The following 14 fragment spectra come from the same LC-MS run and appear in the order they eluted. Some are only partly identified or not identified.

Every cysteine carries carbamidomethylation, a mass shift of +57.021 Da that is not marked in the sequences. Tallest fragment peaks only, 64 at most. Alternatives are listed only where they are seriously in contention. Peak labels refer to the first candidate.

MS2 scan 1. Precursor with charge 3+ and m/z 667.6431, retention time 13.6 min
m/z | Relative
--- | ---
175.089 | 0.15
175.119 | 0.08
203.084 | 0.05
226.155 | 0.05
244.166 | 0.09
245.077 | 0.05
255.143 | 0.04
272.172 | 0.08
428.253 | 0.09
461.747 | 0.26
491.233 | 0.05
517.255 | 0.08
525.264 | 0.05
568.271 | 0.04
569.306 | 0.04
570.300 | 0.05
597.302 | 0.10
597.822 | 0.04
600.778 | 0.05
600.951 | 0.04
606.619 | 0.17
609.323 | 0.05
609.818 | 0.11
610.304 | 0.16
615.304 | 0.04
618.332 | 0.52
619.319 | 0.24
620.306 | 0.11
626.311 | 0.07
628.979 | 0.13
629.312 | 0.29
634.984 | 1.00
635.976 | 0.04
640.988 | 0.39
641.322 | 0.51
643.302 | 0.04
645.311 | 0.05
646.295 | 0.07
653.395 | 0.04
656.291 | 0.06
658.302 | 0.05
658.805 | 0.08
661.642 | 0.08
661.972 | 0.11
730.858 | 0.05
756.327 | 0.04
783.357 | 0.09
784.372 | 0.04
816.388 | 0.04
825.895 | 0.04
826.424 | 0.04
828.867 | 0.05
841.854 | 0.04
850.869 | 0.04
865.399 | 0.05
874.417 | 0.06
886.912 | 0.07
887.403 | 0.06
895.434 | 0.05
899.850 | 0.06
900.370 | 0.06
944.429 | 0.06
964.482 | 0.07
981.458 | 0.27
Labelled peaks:
mz,ion
175.12,y1 +R
272.17,y2 +P
517.26,y4 +MN
646.30,y5 +E
783.36,y6 +H
981.46,y8 +PT
491.23,y8++
255.14,y2-NH3
895.43,y15-H3PO4++
461.75,b8-H3PO4++
600.78,b10-H2O++
816.39,b14-H3PO4++
634.98,p-H3PO4+++
661.64,p-H2O+++
661.97,p-NH3+++
Candidate: ISENPRRS(+79.97)PTHEMNPR (0.80); else IS(+79.97)ENPRRSPTHEMNPR (0.10)
Same sequence; the site is what is uncertain.
Measured neutral mass: 1999.907 Da

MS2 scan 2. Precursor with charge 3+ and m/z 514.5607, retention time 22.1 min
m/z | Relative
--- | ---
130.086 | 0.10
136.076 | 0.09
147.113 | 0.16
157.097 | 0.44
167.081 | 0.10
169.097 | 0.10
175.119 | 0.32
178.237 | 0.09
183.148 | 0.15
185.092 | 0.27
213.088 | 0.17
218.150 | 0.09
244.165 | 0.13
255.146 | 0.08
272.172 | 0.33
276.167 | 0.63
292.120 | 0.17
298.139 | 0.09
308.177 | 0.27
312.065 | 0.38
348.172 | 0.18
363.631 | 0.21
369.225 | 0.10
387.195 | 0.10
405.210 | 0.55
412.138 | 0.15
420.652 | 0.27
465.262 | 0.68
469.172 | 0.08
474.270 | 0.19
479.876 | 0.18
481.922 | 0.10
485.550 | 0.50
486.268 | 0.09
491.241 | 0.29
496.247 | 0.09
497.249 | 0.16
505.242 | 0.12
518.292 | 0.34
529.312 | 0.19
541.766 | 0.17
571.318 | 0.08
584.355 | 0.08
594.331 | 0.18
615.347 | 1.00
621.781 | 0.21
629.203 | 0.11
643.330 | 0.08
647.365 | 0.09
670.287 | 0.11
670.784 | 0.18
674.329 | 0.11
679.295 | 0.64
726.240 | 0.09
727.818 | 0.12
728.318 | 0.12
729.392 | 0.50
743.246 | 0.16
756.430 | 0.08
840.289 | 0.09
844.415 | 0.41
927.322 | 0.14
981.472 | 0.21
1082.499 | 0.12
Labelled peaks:
mz,ion
175.12,y1 +R
276.17,y2 +T
405.21,y3 +E
518.29,y4 +L
615.35,y5 +P
308.18,y5++
729.39,y6 +N
844.42,y7 +D
981.47,y8 +H
491.24,y8++
541.77,y9++ +T
621.78,y10++ +C
679.30,y11++ +D
727.82,y12++ +P
485.55,y12+++
185.09,b2 +SP
927.32,b8
387.20,y3-H2O
670.29,y11-H2O++
670.78,y11-NH3++
167.08,b2-H2O
157.10,a2
213.09,internal PD
728.32,y12++ M+1
Candidate: SPDCTHDNPLETR (0.99)
Molecular formula: C61H96N20O25S
Monoisotopic mass: 1540.6576 Da
Matched intensity: 56%
Bonds covered: 12 of 12
Measured neutral mass: 1540.660 Da
Order not shown by the fragments: none

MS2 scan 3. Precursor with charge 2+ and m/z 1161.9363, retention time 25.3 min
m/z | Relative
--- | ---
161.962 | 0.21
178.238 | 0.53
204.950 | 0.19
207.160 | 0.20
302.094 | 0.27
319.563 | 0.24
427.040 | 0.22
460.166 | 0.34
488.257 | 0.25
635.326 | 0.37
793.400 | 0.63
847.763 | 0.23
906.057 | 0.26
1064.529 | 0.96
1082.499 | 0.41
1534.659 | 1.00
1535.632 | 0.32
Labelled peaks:
mz,ion
488.26,y4
635.33,y5 +F
793.40,y7 +SA
1082.50,y10 +SSD
1534.66,y15-H3PO4
Candidate: ACSAGEDPNGS(+79.97)DSSDSAFQNAR (0.50)
Measured neutral mass: 2321.858 Da

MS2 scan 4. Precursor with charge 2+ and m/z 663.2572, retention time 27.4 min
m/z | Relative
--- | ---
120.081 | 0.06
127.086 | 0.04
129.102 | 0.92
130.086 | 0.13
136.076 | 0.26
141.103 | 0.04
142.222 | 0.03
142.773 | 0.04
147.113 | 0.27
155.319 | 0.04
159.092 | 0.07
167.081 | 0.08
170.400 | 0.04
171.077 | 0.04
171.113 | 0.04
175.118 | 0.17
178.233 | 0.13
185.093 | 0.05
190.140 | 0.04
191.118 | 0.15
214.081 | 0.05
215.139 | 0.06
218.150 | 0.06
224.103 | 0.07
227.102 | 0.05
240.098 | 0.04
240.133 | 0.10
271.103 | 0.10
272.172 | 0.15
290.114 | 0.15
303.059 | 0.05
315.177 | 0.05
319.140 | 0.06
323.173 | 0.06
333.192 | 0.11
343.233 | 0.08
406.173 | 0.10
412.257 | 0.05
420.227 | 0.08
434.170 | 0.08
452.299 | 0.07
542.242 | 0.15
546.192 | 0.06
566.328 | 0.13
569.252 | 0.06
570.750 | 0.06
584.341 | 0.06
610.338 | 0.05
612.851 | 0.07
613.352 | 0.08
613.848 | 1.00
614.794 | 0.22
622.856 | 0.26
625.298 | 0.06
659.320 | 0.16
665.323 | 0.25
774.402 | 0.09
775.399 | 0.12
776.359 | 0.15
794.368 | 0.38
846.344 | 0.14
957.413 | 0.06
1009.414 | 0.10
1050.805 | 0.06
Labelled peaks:
mz,ion
147.11,y1 +K
333.19,y2 +W
420.23,y3 +S
665.32,y6 +GST
794.37,y7 +E
129.10,y1-H2O
130.09,y1-NH3
776.36,y7-H2O
542.24,y10-H3PO4++
570.75,y11-H3PO4++
214.08,b3-H3PO4
271.10,b4-H3PO4
434.17,b5-H3PO4
136.08,imm. Y
159.09,imm. W
Candidate: SGS(+79.97)GYEGSTSWK (0.98)
Molecular formula: C53H77N14O24P
Monoisotopic mass: 1324.4973 Da
Matched intensity: 38%
Bonds covered: 5 of 11
Measured neutral mass: 1324.500 Da
Order not shown by the fragments: S1-Y5, G7-T9

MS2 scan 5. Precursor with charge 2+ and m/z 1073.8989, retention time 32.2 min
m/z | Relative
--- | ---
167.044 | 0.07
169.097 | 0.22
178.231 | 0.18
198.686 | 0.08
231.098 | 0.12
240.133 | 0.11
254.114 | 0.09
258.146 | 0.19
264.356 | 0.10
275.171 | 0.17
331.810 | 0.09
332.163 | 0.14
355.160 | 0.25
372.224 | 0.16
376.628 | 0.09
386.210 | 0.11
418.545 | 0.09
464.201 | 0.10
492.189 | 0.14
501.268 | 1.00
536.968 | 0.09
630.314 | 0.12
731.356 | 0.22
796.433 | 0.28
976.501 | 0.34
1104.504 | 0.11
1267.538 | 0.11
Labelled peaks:
mz,ion
275.17,y2 +QK
501.27,y4 +PE
630.31,y5 +E
731.36,y6 +T
258.15,y2-NH3
386.21,y3-H2O
254.11,b3-H3PO4
332.16,internal PAY
355.16,internal PEQ
492.19,internal PAYC
Candidate: SS(+79.97)PAYCTSSS(+79.97)DITEPEQK (0.15); else SS(+79.97)PAYCTSS(+79.97)SDITEPEQK (0.15); else SS(+79.97)PAYCTS(+79.97)SSDITEPEQK (0.15); else SS(+79.97)PAYCT(+79.97)SSSDITEPEQK (0.05)
Same sequence; the site is what is uncertain.
Measured neutral mass: 2145.783 Da

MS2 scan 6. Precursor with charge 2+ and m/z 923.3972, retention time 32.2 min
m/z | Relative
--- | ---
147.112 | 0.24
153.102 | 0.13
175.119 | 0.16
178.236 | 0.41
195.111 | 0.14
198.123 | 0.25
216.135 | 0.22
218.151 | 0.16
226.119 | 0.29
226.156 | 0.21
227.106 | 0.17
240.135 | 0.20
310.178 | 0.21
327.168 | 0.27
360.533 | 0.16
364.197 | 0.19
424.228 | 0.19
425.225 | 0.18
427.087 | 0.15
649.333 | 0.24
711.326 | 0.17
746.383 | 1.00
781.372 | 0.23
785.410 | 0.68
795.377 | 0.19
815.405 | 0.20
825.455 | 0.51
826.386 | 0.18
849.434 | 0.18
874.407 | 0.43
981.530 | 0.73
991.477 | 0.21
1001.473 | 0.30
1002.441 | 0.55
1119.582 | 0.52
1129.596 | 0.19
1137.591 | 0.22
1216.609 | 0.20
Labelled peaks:
mz,ion
147.11,y1 +K
310.18,y2 +Y
649.33,y5 +PQN
746.38,y6 +P
815.41,y7-H3PO4
1001.47,y8-H3PO4
1129.60,y9-H3PO4
1216.61,y10-H3PO4
1002.44,b10-H3PO4
874.41,p-H3PO4++
Candidate: GSSDNASKWS(+79.97)PPQNYK (0.99)
Molecular formula: C76H113N22O30P
Monoisotopic mass: 1844.7731 Da
Matched intensity: 33%
Bonds covered: 4 of 15
Measured neutral mass: 1844.780 Da
Order not shown by the fragments: G1-S10, P12-N14

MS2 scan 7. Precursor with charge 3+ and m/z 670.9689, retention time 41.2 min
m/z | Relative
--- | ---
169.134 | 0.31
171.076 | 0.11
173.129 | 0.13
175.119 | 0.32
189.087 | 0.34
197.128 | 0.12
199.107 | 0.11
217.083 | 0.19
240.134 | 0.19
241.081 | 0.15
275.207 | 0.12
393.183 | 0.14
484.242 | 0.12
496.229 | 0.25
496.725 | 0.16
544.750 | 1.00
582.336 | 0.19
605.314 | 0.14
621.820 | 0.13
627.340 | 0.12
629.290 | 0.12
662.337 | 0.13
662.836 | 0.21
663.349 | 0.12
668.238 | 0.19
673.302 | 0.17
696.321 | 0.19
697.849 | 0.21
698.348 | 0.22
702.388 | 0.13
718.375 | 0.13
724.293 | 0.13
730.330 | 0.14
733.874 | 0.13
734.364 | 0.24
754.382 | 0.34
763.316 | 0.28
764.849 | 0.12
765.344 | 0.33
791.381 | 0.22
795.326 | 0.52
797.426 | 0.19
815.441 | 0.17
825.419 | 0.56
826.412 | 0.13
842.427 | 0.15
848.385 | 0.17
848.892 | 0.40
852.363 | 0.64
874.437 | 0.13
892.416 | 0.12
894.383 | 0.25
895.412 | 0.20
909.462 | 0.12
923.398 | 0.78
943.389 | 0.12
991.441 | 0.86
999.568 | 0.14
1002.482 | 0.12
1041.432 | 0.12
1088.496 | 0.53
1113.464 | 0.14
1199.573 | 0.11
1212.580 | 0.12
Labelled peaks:
mz,ion
393.18,y3 +MDK
724.29,y6 +SED
795.33,y7 +A
894.38,y8 +V
991.44,y9 +P
496.23,y9++
1088.50,y10 +P
544.75,y10++
668.24,b5
852.36,b7 +IA
923.40,b8 +A
1212.58,y12-H2O
763.32,b6-H2O
754.38,b7-H3PO4
825.42,b8-H3PO4
169.13,internal PV-CO
189.09,internal ES-CO
197.13,internal PV
217.08,internal ES
240.13,internal AAP
484.24,internal PVASE
Candidate: RQS(+79.97)ESIAAPPVASEDMDK (0.50); else RQSES(+79.97)IAAPPVASEDMDK (0.35)
Same sequence; the site is what is uncertain.
Measured neutral mass: 2009.885 Da

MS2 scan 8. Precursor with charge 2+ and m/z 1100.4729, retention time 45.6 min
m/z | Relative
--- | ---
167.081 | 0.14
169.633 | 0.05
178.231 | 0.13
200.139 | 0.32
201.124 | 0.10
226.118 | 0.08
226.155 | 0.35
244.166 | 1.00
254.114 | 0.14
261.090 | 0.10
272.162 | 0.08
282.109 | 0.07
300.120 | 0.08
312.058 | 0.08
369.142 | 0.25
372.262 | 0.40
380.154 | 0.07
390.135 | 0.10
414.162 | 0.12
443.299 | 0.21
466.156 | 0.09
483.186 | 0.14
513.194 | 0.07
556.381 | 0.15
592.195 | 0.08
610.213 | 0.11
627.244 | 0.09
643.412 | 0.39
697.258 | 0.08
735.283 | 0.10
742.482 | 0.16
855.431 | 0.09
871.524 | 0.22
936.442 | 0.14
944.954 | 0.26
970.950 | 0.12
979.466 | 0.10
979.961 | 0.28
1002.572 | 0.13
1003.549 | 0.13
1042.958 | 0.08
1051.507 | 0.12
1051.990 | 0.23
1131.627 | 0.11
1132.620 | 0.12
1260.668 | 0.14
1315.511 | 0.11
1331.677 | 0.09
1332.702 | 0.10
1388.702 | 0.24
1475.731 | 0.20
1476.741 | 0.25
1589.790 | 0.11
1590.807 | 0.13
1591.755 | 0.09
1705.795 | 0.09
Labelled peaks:
mz,ion
244.17,y2 +PK
372.26,y3 +K
443.30,y4 +A
556.38,y5 +L
643.41,y6 +S
742.48,y7 +V
871.52,y8 +E
1002.57,y9 +M
1131.63,y10 +E
1260.67,y11 +E
1331.68,y12 +A
1388.70,y13 +G
1475.73,y14 +S
1589.79,y15 +N
944.95,y18++ +PSD
312.06,b3 +SGS(+79.97)
226.16,y2-H2O
936.44,y18-NH3++
979.47,y19-H3PO4++
513.19,b6-H3PO4
627.24,b7-H3PO4
1051.51,p-H3PO4++
200.14,internal AK
201.12,internal SL
261.09,internal EM
272.16,internal SLA
282.11,internal PSD-H2O
300.12,internal PSD
390.14,internal EEM
414.16,internal PSDN
1476.74,y14 M+1
Candidate: SGS(+79.97)PSDNSGAEEMEVSLAKPK (0.85)
Molecular formula: C86H143N24O39PS
Monoisotopic mass: 2198.9403 Da
Matched intensity: 66%
Bonds covered: 15 of 20
Measured neutral mass: 2198.931 Da
Order not shown by the fragments: S1-S3, P4-D6, P20-K21

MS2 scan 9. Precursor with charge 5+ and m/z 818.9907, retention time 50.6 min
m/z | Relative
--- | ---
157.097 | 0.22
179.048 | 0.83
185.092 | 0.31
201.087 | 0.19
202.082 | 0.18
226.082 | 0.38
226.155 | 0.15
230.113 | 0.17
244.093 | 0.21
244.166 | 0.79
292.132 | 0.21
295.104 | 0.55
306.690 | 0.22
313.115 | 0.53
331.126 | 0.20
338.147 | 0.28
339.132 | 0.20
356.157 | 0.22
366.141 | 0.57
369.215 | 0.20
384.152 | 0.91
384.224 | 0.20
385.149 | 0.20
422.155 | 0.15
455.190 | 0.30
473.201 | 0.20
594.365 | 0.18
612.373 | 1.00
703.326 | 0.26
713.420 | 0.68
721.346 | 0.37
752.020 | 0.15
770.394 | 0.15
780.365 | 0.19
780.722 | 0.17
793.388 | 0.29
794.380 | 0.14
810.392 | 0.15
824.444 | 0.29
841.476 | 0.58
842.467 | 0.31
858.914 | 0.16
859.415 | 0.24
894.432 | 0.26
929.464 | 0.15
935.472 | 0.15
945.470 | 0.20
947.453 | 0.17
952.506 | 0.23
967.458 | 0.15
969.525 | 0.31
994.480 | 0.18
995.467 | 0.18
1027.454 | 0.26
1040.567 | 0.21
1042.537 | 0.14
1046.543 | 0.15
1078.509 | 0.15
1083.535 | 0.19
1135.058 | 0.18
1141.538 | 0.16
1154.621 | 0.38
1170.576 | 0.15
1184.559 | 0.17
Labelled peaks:
mz,ion
244.17,y2 +PK
612.37,y6
306.69,y6++
713.42,y7 +T
841.48,y8 +Q
969.53,y9 +Q
1040.57,y10 +A
1154.62,y11 +N
244.09,b2 +EN
331.13,b3 +S
473.20,b5 +AA
967.46,b10
226.16,y2-H2O
384.22,y4-H2O
594.37,y6-H2O
824.44,y8-NH3
952.51,y9-NH3
226.08,b2-H2O
313.12,b3-H2O
384.15,b4-H2O
455.19,b5-H2O
1027.45,b20-H3PO4++
157.10,internal PS-CO
185.09,internal PS
202.08,internal NS
230.11,internal QT
369.22,internal TPLG
Candidate: ENSAAPSPGRPQS(+79.97)AS(+79.97)PAKEEQKSETLVNAQQTPLGTPK (0.35); else ENSAAPS(+79.97)PGRPQSAS(+79.97)PAKEEQKSETLVNAQQTPLGTPK (0.15); else ENSAAPSPGRPQSAS(+79.97)PAKEEQKS(+79.97)ETLVNAQQTPLGTPK (0.10); else ENSAAPSPGRPQSAS(+79.97)PAKEEQKSET(+79.97)LVNAQQTPLGTPK (0.10)
Same sequence; the site is what is uncertain.
Measured neutral mass: 4089.917 Da

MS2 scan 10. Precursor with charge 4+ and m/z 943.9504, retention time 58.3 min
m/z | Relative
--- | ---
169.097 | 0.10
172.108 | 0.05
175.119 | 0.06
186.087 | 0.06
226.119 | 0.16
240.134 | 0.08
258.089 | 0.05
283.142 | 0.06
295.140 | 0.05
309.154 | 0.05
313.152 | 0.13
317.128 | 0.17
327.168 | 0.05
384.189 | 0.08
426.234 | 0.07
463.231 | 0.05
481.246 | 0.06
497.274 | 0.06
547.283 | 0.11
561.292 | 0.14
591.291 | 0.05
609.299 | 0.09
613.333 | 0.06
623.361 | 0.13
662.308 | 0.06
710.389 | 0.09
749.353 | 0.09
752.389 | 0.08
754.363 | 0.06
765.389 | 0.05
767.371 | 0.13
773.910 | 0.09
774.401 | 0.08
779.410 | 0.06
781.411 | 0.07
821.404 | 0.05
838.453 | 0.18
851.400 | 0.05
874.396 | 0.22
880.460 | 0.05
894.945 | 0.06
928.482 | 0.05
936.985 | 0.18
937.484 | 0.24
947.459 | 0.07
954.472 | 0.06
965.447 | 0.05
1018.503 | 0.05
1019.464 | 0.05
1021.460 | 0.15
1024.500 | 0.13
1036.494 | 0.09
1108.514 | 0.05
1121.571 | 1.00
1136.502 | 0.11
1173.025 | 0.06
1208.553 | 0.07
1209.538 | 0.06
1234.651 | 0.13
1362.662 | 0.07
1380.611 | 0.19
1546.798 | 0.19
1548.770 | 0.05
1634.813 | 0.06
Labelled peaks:
mz,ion
175.12,y1 +R
623.36,y5
710.39,y6 +S
838.45,y7 +Q
1024.50,y9 +AD
1121.57,y10 +P
561.29,y10++
1234.65,y11 +L
1546.80,y14 +PSQ
773.91,y14++
936.99,y18++
765.39,y14-NH3++
928.48,y18-NH3++
481.25,b6-H3PO4
609.30,b7-H3PO4
767.37,b9-H3PO4
169.10,internal PA
186.09,internal QG
226.12,internal PQ
240.13,internal PAA
258.09,internal PC
283.14,internal GPQ
295.14,internal PSQ-H2O
313.15,internal PSQ
327.17,internal PAAS
384.19,internal QGTP
426.23,internal PSQL
497.27,internal PGTQL
937.48,y18++ M+1
Candidate: GS(+79.97)PGSIQGTPCPGTQLGPQPAASPSQLPADQSPHTLR (0.45); else GSPGS(+79.97)IQGTPCPGTQLGPQPAASPSQLPADQSPHTLR (0.25); else GSPGSIQGT(+79.97)PCPGTQLGPQPAASPSQLPADQSPHTLR (0.20)
Same sequence; the site is what is uncertain.
Measured neutral mass: 3771.772 Da

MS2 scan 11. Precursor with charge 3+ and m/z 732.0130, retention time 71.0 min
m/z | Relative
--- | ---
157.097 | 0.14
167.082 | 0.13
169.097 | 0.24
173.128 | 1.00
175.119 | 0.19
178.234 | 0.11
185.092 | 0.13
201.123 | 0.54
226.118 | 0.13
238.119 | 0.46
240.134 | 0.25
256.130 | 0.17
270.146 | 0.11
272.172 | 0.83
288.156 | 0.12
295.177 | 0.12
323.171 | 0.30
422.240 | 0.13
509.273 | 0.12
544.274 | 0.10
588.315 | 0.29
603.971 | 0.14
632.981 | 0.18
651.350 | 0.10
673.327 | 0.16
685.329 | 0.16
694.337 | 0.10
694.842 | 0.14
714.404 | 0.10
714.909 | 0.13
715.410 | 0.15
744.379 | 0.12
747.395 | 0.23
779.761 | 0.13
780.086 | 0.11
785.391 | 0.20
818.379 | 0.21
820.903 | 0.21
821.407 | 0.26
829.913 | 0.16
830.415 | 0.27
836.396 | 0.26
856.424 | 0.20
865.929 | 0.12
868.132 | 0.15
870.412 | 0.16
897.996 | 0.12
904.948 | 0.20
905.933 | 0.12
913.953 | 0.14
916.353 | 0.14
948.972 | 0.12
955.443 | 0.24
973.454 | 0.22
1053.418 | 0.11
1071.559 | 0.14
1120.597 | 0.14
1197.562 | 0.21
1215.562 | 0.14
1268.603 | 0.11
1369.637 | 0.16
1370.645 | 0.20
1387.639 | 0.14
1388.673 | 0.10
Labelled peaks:
mz,ion
175.12,y1 +R
272.17,y2 +P
916.35,y7
1053.42,y8 +H
201.12,b2 +SL
288.16,b3 +S
818.38,y7-H3PO4
955.44,y8-H3PO4
1197.56,y10-H3PO4
1268.60,y11-H3PO4
1369.64,y12-H3PO4
685.33,y12-H3PO4++
785.39,y14-H3PO4++
820.90,y15-H3PO4++
856.42,y16-H3PO4++
904.95,y17-H3PO4++
270.15,b3-H2O
509.27,b6-H2O
173.13,a2
157.10,internal SP-CO
167.08,internal SP-H2O
169.10,internal PA
185.09,internal SP
238.12,internal SPA-H2O
240.13,internal PAA
256.13,internal SPA
821.41,y15-H3PO4++ M+1
1370.65,y12-H3PO4 M+1
Candidate: SLSPAATVTAELHYEQGS(+79.97)PR (0.95)
Molecular formula: C91H145N26O35P
Monoisotopic mass: 2193.0103 Da
Matched intensity: 56%
Bonds covered: 6 of 19
Measured neutral mass: 2193.017 Da
Order not shown by the fragments: S1-L2, P4-L12, Y14-S18

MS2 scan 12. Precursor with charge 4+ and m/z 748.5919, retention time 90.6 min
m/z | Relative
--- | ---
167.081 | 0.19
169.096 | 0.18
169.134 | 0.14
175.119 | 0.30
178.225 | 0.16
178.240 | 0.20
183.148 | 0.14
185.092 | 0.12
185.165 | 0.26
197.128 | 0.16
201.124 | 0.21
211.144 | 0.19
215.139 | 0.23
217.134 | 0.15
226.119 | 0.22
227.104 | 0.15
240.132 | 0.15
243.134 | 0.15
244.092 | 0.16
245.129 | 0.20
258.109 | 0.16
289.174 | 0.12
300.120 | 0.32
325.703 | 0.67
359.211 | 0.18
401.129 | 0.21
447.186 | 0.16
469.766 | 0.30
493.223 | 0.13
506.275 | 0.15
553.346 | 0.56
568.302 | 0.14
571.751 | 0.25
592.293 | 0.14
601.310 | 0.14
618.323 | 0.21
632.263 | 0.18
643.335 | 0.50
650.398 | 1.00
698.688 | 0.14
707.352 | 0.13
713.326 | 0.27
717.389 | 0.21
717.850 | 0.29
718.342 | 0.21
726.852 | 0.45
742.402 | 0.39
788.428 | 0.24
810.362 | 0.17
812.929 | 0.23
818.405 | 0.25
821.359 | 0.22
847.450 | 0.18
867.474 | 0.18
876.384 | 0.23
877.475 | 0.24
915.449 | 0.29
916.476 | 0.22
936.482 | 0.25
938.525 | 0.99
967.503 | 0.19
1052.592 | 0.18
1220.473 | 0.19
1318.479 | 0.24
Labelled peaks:
mz,ion
175.12,y1 +R
553.35,y5
650.40,y6 +P
325.70,y6++
707.35,y13++
1318.48,b11
Candidate: KTS(+79.97)FDQDSDVDIFPSDFTSEPPALPR (0.20); else KTSFDQDS(+79.97)DVDIFPSDFTSEPPALPR (0.20); else KT(+79.97)SFDQDSDVDIFPSDFTSEPPALPR (0.15)
Same sequence; the site is what is uncertain.
Measured neutral mass: 2990.338 Da

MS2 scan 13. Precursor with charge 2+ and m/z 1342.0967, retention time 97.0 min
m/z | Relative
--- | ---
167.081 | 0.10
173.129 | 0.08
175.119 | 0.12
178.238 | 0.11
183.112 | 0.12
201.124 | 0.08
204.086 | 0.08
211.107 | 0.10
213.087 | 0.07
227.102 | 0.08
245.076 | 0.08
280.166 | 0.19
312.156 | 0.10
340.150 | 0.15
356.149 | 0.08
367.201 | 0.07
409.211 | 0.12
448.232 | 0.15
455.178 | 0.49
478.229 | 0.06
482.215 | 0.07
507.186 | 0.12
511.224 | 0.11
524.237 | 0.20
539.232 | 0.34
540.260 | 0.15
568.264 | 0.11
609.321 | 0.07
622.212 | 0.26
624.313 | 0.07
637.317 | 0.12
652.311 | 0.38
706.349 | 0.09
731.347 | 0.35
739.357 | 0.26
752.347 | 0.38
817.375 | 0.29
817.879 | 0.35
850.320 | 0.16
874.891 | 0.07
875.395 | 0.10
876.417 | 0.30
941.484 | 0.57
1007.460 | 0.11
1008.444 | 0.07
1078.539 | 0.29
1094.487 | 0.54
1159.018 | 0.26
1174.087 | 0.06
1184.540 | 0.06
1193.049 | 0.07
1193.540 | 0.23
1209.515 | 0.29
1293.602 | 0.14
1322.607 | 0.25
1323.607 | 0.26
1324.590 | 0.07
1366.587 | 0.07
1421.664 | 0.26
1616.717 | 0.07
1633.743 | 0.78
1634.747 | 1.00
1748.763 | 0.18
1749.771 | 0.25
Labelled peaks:
mz,ion
175.12,y1 +R
482.22,y3 +CF
539.23,y4 +G
739.36,y6 +SL
876.42,y7 +H
1007.46,y8 +M
1094.49,y9 +S
1209.52,y10 +D
1322.61,y11 +L
1421.66,y12 +V
1633.74,y14 +PD
817.38,y14++
1748.76,y15 +D
874.89,y15++
201.12,b2 +SL
1616.72,y14-NH3
1193.05,y21-H3PO4++
183.11,b2-H2O
280.17,b3-H2O
367.20,b4-H3PO4
609.32,b6-H3PO4
173.13,a2
312.16,internal PDV
507.19,internal PS(+79.97)LE
622.21,internal PS(+79.97)LED
817.88,y14++ M+1
875.40,y15++ M+1
1323.61,y11 M+1
1634.75,y14 M+1
1749.77,y15 M+1
Candidate: SLPS(+79.97)LEDIDPDVLDSMHSLGCFR (0.85); else S(+79.97)LPSLEDIDPDVLDSMHSLGCFR (0.15)
Same sequence; the site is what is uncertain.
Molecular formula: C111H176N29O42PS2
Monoisotopic mass: 2682.1707 Da
Matched intensity: 56%
Bonds covered: 13 of 22
Measured neutral mass: 2682.179 Da
Order not shown by the fragments: S1-L2, P3-I8, P10-D11, S18-L19, C21-F22

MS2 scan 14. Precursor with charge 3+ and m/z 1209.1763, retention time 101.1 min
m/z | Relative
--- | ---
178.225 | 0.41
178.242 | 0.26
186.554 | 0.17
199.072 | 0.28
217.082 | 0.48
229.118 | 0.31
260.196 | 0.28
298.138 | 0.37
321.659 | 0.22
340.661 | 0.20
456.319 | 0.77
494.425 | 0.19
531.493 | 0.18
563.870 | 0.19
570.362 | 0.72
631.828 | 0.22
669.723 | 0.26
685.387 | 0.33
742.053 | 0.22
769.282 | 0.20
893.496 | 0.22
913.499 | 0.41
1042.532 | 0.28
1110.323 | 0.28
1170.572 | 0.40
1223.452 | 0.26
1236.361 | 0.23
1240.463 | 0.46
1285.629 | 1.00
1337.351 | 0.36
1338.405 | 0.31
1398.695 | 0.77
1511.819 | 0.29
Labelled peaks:
mz,ion
260.20,y2 +LK
456.32,y4 +PV
570.36,y5 +N
685.39,y6 +D
913.50,y8 +DL
1042.53,y9 +E
1285.63,y11 +DQ
1398.70,y12 +L
1511.82,y13 +I
1337.35,b14
1110.32,b13-H3PO4
199.07,internal SE-H2O
217.08,internal SE
229.12,internal EV
Candidate: TGGGGGAS(+79.97)GS(+79.97)DEDEVSEVESFILDQEDLDNPVLK (0.35); else T(+79.97)GGGGGAS(+79.97)GSDEDEVSEVESFILDQEDLDNPVLK (0.20); else T(+79.97)GGGGGASGS(+79.97)DEDEVSEVESFILDQEDLDNPVLK (0.15)
Same sequence; the site is what is uncertain.
Measured neutral mass: 3624.507 Da

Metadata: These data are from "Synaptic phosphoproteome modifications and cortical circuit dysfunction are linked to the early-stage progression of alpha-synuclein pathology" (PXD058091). Species: Mus musculus. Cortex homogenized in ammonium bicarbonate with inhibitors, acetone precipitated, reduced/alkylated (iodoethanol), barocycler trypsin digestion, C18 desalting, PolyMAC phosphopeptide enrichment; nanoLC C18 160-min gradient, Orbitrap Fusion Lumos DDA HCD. Sample conditions: strain: C57; material: sensorimotor cortex homogenate; treatment: monomeric alpha-synuclein (control); time: 3 months post-injection; extract: phosphopeptide enrichment (PolyMAC). Proteolysis: trypsin. The peptide ions were fragmented by HCD; the mass spectrometer was Orbitrap Fusion Lumos.